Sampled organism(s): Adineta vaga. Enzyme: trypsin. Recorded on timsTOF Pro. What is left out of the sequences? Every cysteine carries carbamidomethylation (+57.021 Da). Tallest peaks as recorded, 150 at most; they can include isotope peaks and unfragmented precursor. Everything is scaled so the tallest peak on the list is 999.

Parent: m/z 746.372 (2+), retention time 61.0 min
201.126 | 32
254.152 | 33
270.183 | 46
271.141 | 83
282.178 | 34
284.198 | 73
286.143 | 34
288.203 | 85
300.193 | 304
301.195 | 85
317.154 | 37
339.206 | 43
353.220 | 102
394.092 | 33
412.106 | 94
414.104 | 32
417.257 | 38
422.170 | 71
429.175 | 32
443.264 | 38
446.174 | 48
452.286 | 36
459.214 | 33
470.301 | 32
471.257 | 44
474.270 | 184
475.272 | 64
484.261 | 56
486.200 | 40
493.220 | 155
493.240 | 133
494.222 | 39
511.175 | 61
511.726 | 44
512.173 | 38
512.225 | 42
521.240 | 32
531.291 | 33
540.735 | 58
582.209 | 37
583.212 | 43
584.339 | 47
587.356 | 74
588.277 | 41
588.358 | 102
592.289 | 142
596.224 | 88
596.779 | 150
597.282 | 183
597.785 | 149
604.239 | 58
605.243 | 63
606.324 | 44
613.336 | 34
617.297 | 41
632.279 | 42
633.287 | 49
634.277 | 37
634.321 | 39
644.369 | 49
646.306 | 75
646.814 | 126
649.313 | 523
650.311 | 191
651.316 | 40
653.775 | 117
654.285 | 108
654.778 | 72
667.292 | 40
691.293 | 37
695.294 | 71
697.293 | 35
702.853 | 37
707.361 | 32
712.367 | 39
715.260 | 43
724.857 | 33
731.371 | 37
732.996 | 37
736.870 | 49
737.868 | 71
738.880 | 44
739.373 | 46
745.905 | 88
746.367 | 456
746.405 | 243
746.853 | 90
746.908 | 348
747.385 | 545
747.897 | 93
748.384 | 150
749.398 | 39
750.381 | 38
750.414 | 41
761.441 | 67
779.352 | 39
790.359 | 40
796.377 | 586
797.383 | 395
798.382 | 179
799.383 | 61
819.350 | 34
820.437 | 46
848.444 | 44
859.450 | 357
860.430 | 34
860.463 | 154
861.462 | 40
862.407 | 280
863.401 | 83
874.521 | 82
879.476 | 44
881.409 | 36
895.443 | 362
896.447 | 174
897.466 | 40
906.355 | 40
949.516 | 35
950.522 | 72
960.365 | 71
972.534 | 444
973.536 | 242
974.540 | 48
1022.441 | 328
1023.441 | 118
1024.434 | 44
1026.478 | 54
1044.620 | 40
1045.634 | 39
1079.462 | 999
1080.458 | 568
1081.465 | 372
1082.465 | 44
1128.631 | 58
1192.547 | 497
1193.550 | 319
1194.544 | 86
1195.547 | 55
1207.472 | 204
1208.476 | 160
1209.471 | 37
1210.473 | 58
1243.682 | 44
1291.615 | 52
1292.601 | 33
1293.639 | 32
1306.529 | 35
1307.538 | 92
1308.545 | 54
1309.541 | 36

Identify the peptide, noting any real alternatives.
SLVLGCDCLGEIR
Estimated confidence: high, 99%

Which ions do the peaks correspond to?
288.203 [y2+]; 474.270 [y4+]; 587.356 [y5+]; 862.407 [y7+]; 1022.441 [y8+]; 511.726 [y8++]; 1079.462 [y9+]; 1192.547 [y10+]; 596.779 [y10++]; 1291.615 [y11+]; 646.306 [y11++]; 702.853 [y12++]; 201.126 [b2+]; 300.193 [b3+]; 470.301 [b5+]; 282.178 [b3-H2O+]; 452.286 [b5-H2O+]; 737.868 [precursor-NH3++]; 746.367 [precursor++]; 270.183 [internal VLG]; 446.174 [internal LGCD]; 301.195 [b3+ 13C]; 475.272 [y4+ 13C]; 512.225 [y8++ 13C]; 597.282 [y10++ 13C]; 597.785 [y10++ 13C2]; 1023.441 [y8+ 13C]; 1080.458 [y9+ 13C]; 1081.465 [y9+ 13C2]; 1082.465 [y9+ 13C3]; 1193.550 [y10+ 13C]; 1194.544 [y10+ 13C2]; 1195.547 [y10+ 13C3]

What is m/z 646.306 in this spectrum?
Ion y11++ is the peak at m/z 646.306: the last 11 residues (VLGCDCLGEIR), charge 2+.

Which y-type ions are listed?
y2, y4, y5, y7, y8, y9, y10, y11 and y12.